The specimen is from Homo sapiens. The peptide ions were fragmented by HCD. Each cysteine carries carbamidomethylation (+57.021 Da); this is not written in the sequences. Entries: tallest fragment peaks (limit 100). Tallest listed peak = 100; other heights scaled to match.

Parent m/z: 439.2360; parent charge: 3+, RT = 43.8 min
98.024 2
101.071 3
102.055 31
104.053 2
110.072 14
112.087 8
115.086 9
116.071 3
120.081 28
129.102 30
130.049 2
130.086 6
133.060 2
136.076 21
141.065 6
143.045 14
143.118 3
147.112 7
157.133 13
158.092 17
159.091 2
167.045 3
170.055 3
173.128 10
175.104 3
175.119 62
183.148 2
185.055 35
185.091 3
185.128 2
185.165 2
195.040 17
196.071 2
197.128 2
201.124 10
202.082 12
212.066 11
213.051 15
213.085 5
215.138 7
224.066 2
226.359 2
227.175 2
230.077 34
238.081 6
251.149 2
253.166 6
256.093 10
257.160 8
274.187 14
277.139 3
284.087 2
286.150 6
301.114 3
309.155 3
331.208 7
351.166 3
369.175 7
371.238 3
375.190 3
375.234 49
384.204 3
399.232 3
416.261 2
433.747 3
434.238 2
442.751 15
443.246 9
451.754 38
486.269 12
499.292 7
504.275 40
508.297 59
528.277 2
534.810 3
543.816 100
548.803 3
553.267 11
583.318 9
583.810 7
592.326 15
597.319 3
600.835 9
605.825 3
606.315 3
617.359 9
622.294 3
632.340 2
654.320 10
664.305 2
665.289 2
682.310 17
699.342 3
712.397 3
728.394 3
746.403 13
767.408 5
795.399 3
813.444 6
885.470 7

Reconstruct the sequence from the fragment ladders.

The precursor sits at m/z 439.2360 with charge 3+, so the neutral mass is 1314.686 Da.

From the C-terminus, the y series, with water plus one proton (19.018) as its origin:
y1 175.119: +156.101 = R
y2 274.187: +99.068 = V
y3 375.234: +101.047 = T
y4 504.275: +129.041 = E
y5 617.359: +113.084 = L/I
y6 746.403: +129.044 = E
From the last y ion to the whole peptide (MH+): 569.29 = residues left unassigned

b ions: N-terminus first, starting mass one proton (1.007):
b2 230.077: +229.070 = a gap consistent with D + N
b3 301.114: +71.037 = A
b? 699.342: +398.228 = residues left unassigned

From b 301.114, y 746.403 and the neutral mass: 269.18 = a gap consistent with L/I + R

That gives [229.070 Da]A[269.18 Da]ELETVR; these steps do not settle the rest. I and L are not distinguished.

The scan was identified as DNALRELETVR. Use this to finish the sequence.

The gap of 229.070 is DN, calculated 229.070.
The gap of 269.18 is LR, calculated 269.185.
Its calculated mass is 1314.689 Da, and the precursor gives 1314.686.

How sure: 0.99
Ion assignments:
m/z 543.816: y9^2+
m/z 175.119: y1
m/z 508.297: y8^2+
m/z 375.234: y3
m/z 504.275: y4
m/z 451.754: y7^2+
m/z 230.077: b2
m/z 102.055: immonium E
m/z 158.092: y1-17
m/z 682.310: b6-17
m/z 442.751: y7-18^2+
m/z 213.051: b2-17
m/z 592.326: y10-17^2+
m/z 274.187: y2
m/z 157.133: int AL-28
m/z 746.403: y6
m/z 486.269: y4-18
m/z 202.082: a2
m/z 212.066: b2-18
m/z 553.267: b5-17
m/z 201.124: int TV
m/z 173.128: int TV-28
m/z 600.835: y10^2+
m/z 443.246: y7-17^2+
m/z 617.359: y5
m/z 257.160: y2-17
m/z 112.087: immonium R-17
m/z 885.470: y7-17
m/z 499.292: y8-18^2+
m/z 286.150: int RE
m/z 728.394: y6-18
m/z 277.139: b5-17^2+
m/z 534.810: y9-18^2+
m/z 301.114: b3
m/z 399.232: int LRE
m/z 795.399: b7-17
m/z 699.342: b6
m/z 284.087: b3-17
m/z 528.277: int RELE
m/z 185.128: int AL